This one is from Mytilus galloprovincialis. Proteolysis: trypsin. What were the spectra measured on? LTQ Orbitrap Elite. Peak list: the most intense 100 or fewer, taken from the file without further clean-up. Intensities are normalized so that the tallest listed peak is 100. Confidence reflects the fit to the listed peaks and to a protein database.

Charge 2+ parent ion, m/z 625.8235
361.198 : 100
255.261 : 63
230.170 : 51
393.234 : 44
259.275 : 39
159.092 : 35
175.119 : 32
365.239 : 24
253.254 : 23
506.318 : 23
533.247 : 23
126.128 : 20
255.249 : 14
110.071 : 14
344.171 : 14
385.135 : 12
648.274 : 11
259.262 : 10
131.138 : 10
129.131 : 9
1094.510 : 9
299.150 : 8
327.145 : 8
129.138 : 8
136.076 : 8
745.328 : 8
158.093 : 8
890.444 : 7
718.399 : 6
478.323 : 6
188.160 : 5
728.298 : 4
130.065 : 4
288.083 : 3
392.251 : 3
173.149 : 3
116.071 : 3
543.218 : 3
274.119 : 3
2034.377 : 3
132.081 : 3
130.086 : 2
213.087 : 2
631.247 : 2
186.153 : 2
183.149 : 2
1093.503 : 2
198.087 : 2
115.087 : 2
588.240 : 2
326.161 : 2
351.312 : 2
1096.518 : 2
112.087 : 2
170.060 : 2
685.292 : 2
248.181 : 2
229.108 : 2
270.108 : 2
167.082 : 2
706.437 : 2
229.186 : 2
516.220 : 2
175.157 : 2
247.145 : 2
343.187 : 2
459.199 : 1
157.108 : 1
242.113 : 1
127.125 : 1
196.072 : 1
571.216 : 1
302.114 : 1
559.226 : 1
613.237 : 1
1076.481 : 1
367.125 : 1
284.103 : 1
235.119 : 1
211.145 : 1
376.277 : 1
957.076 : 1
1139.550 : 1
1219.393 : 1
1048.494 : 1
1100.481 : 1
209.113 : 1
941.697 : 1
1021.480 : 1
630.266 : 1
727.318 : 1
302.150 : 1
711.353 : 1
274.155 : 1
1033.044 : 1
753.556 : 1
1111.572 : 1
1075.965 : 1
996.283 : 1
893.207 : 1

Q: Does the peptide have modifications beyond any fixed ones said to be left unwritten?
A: Yes, a TMT 6/10/11-plex tag on the N-terminus and deamidation on N4.

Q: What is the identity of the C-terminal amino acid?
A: R, that is, arginine.

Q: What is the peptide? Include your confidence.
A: [TMT6plex]-YLPN[Deamidated]GDWR (prob. 99%)

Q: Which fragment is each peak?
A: 361.198 y2, 230.170 whole tag, 393.234 b1, 159.092 immonium W, 175.119 y1, 365.239 a1, 506.318 b2, 533.247 y4, 126.128 reporter ion, 344.171 y2-NH3, 385.135 PN[Deamidated]GD internal, 648.274 y5, 131.138 reporter ion, 129.131 reporter ion, 129.138 reporter ion, 136.076 immonium Y, 745.328 y6, 158.093 y1-NH3, 890.444 b6, 718.399 b4, 478.323 a2, 728.298 y6-NH3, 288.083 N[Deamidated]GD internal, 274.119 DW-CO internal, 213.087 PN[Deamidated] internal, 631.247 y5-NH3, 183.149 LP-CO internal, 112.087 immonium R-NH3, 270.108 PN[Deamidated]G internal, 516.220 y4-NH3, 343.187 y2-H2O, 459.199 y3-NH3, 157.108 y1-H2O, 127.125 reporter ion, 571.216 PN[Deamidated]GDW internal, 302.114 DW internal, 211.145 LP internal, 630.266 y5-H2O, 727.318 y6-H2O

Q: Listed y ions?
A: y1, y2, y4, y5 and y6.

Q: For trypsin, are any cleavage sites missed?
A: None.